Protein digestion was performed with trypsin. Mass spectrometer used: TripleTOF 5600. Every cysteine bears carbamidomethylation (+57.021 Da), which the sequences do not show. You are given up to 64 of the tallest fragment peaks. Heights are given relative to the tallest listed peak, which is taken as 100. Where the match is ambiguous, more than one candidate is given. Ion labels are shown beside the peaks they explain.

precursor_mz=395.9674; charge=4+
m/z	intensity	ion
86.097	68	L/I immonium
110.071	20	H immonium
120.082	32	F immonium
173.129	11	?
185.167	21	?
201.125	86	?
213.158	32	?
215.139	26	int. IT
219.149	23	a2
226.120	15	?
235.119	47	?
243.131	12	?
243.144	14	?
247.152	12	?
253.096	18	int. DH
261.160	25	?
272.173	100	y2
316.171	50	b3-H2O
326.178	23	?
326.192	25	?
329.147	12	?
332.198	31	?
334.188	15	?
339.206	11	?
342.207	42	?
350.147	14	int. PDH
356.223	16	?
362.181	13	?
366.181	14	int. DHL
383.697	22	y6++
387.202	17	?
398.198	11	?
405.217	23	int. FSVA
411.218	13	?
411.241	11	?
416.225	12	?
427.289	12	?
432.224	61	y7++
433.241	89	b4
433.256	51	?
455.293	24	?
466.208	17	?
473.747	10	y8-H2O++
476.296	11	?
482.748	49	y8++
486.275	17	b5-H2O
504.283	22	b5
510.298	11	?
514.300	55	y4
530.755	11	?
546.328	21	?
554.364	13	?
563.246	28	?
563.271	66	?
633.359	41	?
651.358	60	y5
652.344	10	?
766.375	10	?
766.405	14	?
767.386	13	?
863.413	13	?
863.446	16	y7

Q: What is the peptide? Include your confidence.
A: VFSVAITPDHLEPR (confident)

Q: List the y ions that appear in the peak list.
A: y2, y4, y5, y6, y7 and y8.